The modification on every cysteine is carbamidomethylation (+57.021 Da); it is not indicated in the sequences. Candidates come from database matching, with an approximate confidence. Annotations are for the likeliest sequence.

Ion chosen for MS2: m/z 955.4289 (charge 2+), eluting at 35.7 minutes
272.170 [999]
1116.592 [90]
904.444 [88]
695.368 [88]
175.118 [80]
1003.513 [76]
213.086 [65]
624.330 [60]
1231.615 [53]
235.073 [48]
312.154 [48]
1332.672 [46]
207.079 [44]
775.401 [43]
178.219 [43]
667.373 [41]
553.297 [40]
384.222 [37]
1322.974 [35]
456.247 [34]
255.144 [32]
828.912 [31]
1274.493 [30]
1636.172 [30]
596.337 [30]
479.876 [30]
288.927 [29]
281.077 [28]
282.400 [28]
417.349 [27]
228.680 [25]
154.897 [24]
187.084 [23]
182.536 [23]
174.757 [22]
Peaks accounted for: 175.118 = y1+, 207.079 = a2+, 235.073 = b2+, 775.401 = y7+, 904.444 = y8+, 1003.513 = y9+, 1116.592 = y10+, 1231.615 = y11+, 1332.672 = y12+
Best match: M(ox)SPDMTDLVETSNNIAR
Match confidence: 0.90
Lower-ranked matches: MSPDM(ox)TDLVETSNNIAR - 0.05
Molecular formula: C76H128N22O31S2; Calculated monoisotopic mass: 1908.8557 Da; Precursor error: -6.5 ppm; Backbone bonds with an ion: 8 of 16; Protein: Cytosol non-specific dipeptidase (Fjoh_2400, A5FH86); Position in protein: 335-351; Organism: Flavobacterium johnsoniae; Observed mass: 1908.843 Da

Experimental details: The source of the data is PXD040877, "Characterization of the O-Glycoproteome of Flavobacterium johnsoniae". The sample was prepared from Flavobacterium johnsoniae UW101. Sample details: strain: UW101; material: soluble fraction; extract: SDS-PAGE gel bands, trypsin digest. The peptides come from proteins digested with trypsin. Spectra were acquired on Orbitrap Fusion Lumos.